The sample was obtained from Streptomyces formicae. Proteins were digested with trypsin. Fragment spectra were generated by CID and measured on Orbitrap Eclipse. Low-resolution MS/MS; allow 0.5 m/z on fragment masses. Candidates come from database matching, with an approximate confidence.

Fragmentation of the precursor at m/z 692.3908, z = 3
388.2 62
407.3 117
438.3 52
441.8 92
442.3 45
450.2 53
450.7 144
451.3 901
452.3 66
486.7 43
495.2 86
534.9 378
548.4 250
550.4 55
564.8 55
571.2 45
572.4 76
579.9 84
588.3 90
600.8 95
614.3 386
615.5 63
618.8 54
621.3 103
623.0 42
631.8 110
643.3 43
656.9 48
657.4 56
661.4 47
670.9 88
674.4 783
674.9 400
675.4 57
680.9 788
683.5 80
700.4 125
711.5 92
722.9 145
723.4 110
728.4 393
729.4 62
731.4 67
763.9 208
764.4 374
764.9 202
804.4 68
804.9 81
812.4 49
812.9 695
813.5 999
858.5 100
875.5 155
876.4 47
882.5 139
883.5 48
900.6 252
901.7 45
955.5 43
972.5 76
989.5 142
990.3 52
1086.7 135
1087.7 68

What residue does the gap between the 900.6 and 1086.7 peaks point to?
Gap 186.1: tryptophan (W), residue mass 186.1.

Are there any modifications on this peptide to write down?
Yes. The peptide carries the following: a TMTpro tag on the N-terminus and a TMTpro tag on K12.

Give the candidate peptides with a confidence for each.
(tmtpro)-GPIQLSWNFNYK(tmtpro)
Probability correct: 99%

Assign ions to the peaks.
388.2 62 ?
407.3 117 b5^2+
438.3 52 y4^2+
441.8 92 b6-H2O^2+
442.3 45 ?
450.2 53 ?
450.7 144 b6^2+
451.3 901 y1
452.3 66 y1 isotope
486.7 43 ?
495.2 86 y5^2+
534.9 378 b7-H2O^2+
548.4 250 ?
550.4 55 ?
564.8 55 ?
571.2 45 ?
572.4 76 b3
579.9 84 ?
588.3 90 y6^2+
600.8 95 b8^2+
614.3 386 y2
615.5 63 y2 isotope
618.8 54 ?
621.3 103 ?
623.0 42 ?
631.8 110 y7^2+
643.3 43 ?
656.9 48 ?
657.4 56 ?
661.4 47 ?
670.9 88 ?
674.4 783 b9^2+
674.9 400 ?
675.4 57 ?
680.9 788 ?
683.5 80 b4-NH3
700.4 125 b4
711.5 92 y3-NH3
722.9 145 ?
723.4 110 ?
728.4 393 y3
729.4 62 y3 isotope
731.4 67 b10^2+
763.9 208 ?
764.4 374 ?
764.9 202 ?
804.4 68 ?
804.9 81 ?
812.4 49 ?
812.9 695 b11^2+
813.5 999 b5
858.5 100 y4-NH3
875.5 155 y4
876.4 47 y4 isotope
882.5 139 b6-H2O
883.5 48 ?
900.6 252 b6
901.7 45 b6 isotope
955.5 43 ?
972.5 76 y5-NH3
989.5 142 y5
990.3 52 y5 isotope
1086.7 135 b7
1087.7 68 b7 isotope